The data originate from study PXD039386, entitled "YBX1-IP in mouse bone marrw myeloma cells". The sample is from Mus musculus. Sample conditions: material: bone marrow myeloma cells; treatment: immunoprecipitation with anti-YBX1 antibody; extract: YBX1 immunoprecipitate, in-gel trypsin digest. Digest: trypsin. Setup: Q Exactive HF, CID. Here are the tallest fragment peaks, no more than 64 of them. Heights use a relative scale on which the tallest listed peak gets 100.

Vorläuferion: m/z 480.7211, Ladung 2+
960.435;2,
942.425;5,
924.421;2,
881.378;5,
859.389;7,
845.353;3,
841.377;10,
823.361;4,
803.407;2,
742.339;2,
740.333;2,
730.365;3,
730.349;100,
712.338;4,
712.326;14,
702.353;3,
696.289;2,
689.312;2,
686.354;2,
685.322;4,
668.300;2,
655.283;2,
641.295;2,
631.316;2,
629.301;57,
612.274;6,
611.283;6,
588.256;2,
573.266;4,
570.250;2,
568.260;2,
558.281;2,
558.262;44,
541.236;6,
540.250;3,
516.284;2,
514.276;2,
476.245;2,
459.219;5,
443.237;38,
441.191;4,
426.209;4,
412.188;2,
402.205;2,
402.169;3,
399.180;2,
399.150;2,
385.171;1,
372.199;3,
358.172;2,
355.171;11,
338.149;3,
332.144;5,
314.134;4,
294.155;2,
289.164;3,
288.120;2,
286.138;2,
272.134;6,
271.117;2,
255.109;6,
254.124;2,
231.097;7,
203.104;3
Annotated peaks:
m/z 203.104: a2
m/z 231.097: b2
m/z 314.134: b3-H2O
m/z 332.144: b3
m/z 514.276: y4
m/z 611.283: y5-H2O
m/z 612.274: y5-NH3
m/z 629.301: y5
m/z 712.326: y6-H2O
m/z 730.349: y6
m/z 841.377: y7-H2O
m/z 859.389: y7
m/z 960.435: precursor
Interpretation: TETDGFYK - very likely, 90%
PTMs: none | Calculated mass: 959.4236 Da | Error: +4.2 ppm | Backbone bonds with an ion: 4 of 7 | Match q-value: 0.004 | From protein: Caspase-6 (Casp6, O08738) | Taxon: Mus musculus | Order not fixed by the main ion series: G5-K8